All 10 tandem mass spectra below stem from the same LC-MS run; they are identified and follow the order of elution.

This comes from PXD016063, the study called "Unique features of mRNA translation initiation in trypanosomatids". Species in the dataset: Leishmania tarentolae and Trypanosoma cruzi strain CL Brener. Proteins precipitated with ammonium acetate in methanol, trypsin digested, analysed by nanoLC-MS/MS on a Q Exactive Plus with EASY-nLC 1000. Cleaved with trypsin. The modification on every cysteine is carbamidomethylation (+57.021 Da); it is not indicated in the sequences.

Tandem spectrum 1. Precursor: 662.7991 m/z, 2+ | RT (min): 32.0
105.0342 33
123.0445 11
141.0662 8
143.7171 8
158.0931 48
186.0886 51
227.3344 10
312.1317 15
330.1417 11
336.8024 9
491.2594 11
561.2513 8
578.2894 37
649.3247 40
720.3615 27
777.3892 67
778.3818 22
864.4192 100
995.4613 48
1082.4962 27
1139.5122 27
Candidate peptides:
* NAGSMSGAASASASR (confident, 99%)
Elemental formula: C49H85N19O22S; Backbone bonds with an ion: 9 of 14; Species: Trypanosoma cruzi; Observed mass: 1323.584 Da
Peaks accounted for: 491.26 -> y5, 578.29 -> y6, 649.32 -> y7, 720.36 -> y8, 777.39 -> y9, 864.42 -> y10, 995.46 -> y11, 1082.50 -> y12, 1139.51 -> y13, 186.09 -> b2, 330.14 -> b4, 561.25 -> y13-H2O^2, 312.13 -> b4-H2O, 158.09 -> a2

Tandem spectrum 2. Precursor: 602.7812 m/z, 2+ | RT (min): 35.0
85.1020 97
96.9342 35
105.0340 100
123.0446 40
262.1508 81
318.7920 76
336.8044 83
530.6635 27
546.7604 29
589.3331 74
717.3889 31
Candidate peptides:
* SGDNNQDLVSR (probable, 90%)
Elemental formula: C46H77N17O21; Backbone bonds with an ion: 3 of 10; Species: Trypanosoma cruzi; Observed mass: 1203.548 Da
Peaks accounted for: 262.15 -> y2, 589.33 -> y5, 717.39 -> y6

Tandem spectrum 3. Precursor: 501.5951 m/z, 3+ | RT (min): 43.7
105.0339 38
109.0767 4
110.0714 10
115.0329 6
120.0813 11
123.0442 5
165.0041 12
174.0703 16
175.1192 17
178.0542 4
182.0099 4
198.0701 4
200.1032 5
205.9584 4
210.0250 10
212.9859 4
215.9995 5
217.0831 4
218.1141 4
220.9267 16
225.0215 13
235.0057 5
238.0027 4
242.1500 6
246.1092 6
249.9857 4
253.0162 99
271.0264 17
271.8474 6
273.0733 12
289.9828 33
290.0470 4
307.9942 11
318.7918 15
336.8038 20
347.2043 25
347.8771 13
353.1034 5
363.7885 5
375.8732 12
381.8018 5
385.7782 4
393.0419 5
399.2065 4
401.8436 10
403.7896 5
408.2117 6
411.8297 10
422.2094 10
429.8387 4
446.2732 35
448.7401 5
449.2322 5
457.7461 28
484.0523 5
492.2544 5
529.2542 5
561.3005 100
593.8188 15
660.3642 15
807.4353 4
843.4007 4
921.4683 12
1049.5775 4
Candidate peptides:
* SGTAHKNFVDVATR (confident, 99%)
Elemental formula: C64H103N21O21; Backbone bonds with an ion: 10 of 13; Observed mass: 1501.763 Da
Peaks accounted for: 175.12 -> y1, 347.20 -> y3, 446.27 -> y4, 561.30 -> y5, 660.36 -> y6, 807.44 -> y7, 921.47 -> y8, 1049.58 -> y9, 593.82 -> y10^2, 246.11 -> b3, 843.40 -> b8, 422.21 -> b8^2, 529.25 -> b10^2, 218.11 -> a3, 110.07 -> imm(H), 120.08 -> imm(F)

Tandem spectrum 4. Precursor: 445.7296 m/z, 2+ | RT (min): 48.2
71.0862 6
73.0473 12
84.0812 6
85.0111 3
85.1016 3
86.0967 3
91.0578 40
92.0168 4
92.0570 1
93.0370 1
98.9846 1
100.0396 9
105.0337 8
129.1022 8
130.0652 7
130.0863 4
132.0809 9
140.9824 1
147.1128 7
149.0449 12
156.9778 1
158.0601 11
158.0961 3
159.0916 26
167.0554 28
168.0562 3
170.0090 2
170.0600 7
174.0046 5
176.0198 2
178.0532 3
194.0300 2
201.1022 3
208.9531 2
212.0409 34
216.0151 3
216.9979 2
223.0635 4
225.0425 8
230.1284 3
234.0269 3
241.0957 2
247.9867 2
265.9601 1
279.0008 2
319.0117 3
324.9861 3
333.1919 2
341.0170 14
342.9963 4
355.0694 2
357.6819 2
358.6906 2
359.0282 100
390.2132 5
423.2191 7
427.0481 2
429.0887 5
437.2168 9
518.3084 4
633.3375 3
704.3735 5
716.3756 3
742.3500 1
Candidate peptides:
* WADKGWK (probable, 90%)
Elemental formula: C43H59N11O10; Backbone bonds with an ion: 6 of 6; Observed mass: 889.445 Da
Peaks accounted for: 147.11 -> y1, 333.19 -> y2, 390.21 -> y3, 518.31 -> y4, 633.34 -> y5, 704.37 -> y6, 129.10 -> y1-H2O, 130.09 -> y1-NH3, 230.13 -> a2, 437.22 -> parent-NH3^2, 84.08 -> imm(K-NH3), 159.09 -> imm(W)

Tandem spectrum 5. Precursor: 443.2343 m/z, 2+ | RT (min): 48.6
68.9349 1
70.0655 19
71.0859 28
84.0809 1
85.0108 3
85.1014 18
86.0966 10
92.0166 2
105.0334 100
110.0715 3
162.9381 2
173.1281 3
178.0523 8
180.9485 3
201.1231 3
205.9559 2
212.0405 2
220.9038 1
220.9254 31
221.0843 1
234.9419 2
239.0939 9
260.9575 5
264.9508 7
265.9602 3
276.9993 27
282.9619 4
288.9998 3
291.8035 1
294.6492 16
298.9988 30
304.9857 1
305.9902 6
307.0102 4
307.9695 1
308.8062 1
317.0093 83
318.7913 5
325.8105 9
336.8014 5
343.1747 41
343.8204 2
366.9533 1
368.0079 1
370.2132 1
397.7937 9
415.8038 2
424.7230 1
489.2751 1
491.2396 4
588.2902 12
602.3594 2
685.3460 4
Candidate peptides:
* LSPPAGGMR (probable, 90%)
Elemental formula: C37H64N12O11S; Backbone bonds with an ion: 3 of 8; Observed mass: 884.454 Da
Peaks accounted for: 491.24 -> y5, 588.29 -> y6, 294.65 -> y6^2, 685.35 -> y7, 343.17 -> y7^2, 201.12 -> b2, 173.13 -> a2, 70.07 -> imm(P), 86.10 -> imm(L/I)

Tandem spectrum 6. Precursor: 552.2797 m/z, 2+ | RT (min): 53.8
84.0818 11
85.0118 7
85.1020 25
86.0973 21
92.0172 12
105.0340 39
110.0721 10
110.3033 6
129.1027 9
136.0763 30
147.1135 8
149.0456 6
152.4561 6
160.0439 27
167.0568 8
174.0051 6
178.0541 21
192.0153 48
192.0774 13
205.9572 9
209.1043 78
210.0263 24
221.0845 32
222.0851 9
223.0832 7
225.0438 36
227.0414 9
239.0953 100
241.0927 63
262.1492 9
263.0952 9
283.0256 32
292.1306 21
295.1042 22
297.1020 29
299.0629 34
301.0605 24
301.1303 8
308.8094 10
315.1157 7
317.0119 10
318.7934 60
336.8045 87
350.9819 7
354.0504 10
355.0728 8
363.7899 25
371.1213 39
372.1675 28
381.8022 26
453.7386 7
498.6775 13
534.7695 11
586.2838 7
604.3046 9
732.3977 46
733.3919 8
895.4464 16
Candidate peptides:
* AHYPPLYDK (probable, 90%)
Elemental formula: C53H74N12O14; Backbone bonds with an ion: 3 of 8; Species: Trypanosoma cruzi; Observed mass: 1102.545 Da
Peaks accounted for: 147.11 -> y1, 732.40 -> y6, 209.10 -> b2, 372.17 -> b3, 129.10 -> y1-H2O, 84.08 -> imm(K-NH3), 86.10 -> imm(L/I), 110.07 -> imm(H), 136.08 -> imm(Y)

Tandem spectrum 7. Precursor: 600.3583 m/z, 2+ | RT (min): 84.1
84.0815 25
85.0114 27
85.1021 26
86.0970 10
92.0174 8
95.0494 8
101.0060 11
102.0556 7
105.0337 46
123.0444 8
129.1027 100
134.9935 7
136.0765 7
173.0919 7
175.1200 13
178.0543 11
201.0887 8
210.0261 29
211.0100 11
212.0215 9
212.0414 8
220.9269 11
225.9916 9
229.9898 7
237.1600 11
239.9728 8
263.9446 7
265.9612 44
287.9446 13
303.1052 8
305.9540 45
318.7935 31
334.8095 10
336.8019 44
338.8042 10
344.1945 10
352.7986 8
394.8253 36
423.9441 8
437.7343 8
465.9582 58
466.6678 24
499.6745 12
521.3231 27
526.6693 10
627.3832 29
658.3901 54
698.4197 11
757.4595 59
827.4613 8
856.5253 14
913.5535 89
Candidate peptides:
* GTKGVVGELLAR (confident, 99%)
Elemental formula: C52H94N16O16; Backbone bonds with an ion: 6 of 11; Species: Trypanosoma cruzi; Observed mass: 1198.702 Da
Peaks accounted for: 175.12 -> y1, 658.39 -> y6, 757.46 -> y7, 856.53 -> y8, 913.55 -> y9, 521.32 -> y10^2, 344.19 -> b4, 84.08 -> imm(K-NH3), 86.10 -> imm(L/I), 102.06 -> imm(E)

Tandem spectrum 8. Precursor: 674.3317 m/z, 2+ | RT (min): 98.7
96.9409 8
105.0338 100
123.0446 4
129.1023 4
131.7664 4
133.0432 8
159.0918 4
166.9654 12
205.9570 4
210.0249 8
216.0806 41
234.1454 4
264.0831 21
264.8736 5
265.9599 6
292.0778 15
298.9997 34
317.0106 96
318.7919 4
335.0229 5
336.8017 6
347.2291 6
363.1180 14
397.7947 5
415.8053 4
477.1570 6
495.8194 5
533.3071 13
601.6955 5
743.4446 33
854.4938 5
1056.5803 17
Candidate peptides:
* CMANQPLWLSK (confident, 99%)
Elemental formula: C59H94N16O16S2; Backbone bonds with an ion: 7 of 10; Observed mass: 1346.649 Da
Peaks accounted for: 234.15 -> y2, 347.23 -> y3, 533.31 -> y4, 743.44 -> y6, 1056.58 -> y9, 292.08 -> b2, 363.12 -> b3, 477.16 -> b4, 129.10 -> y1-H2O, 133.04 -> a1, 264.08 -> a2, 159.09 -> imm(W)

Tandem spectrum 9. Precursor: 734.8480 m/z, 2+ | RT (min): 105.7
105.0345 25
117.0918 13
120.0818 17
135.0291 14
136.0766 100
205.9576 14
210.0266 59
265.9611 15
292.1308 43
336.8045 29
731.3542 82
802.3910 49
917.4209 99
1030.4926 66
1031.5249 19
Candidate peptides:
* GAYFLDAPMSGSPR (probable, 90%)
Elemental formula: C65H97N17O20S; Backbone bonds with an ion: 4 of 13; Observed mass: 1467.681 Da
Peaks accounted for: 731.35 -> y7, 802.39 -> y8, 917.42 -> y9, 292.13 -> b3, 120.08 -> imm(F), 136.08 -> imm(Y)

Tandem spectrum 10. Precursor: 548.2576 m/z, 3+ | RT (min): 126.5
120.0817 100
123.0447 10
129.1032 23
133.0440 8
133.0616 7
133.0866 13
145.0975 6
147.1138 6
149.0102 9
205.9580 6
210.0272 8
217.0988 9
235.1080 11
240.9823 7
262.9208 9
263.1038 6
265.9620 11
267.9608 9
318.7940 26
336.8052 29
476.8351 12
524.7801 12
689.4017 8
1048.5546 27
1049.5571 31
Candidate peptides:
* FDCTAPDFEKWVK (probable, 90%)
Elemental formula: C76H107N17O22S; Backbone bonds with an ion: 4 of 12; Observed mass: 1641.751 Da
Peaks accounted for: 147.11 -> y1, 689.40 -> y5, 1048.55 -> y8, 524.78 -> y8^2, 263.10 -> b2, 129.10 -> y1-H2O, 235.11 -> a2, 120.08 -> imm(F), 133.04 -> imm(C(cam)), 1049.56 -> y8 13C